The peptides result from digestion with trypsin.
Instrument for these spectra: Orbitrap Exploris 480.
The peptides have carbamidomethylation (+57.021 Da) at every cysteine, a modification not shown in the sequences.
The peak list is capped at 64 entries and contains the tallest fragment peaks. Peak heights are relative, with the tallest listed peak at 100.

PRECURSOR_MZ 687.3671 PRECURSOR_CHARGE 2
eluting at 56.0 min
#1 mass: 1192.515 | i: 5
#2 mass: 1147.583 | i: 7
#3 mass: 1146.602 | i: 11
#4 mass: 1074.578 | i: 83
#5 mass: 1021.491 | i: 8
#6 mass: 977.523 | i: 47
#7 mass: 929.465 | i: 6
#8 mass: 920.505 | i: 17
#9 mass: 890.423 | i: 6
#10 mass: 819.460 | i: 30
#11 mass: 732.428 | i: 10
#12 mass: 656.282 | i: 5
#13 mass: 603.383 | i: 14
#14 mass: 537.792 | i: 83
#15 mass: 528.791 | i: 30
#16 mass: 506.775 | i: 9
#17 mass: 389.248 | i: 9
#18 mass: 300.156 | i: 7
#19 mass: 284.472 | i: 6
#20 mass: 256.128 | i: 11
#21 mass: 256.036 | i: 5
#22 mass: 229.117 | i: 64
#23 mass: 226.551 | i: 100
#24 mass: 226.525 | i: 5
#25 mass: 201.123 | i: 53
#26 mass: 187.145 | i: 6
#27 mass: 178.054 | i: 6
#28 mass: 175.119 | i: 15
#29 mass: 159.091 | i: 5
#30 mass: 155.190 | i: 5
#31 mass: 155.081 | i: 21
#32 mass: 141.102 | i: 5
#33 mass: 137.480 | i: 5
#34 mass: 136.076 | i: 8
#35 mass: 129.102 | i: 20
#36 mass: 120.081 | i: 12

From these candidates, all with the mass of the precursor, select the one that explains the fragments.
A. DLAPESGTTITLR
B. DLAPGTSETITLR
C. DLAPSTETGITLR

B: DLAPGTSETITLR. b and y ions with a match: 8 for A, 11 for B and 7 for C.

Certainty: 0.99
Annotation: 155.081 = internal-PG; 175.119 = y1; 201.123 = a2; 229.117 = b2; 256.128 = internal-PGT; 300.156 = b3; 389.248 = y3; 528.791 = y10-H2O(2+); 537.792 = y10(2+); 603.383 = y5; 732.428 = y6; 819.460 = y7; 920.505 = y8; 977.523 = y9; 1074.578 = y10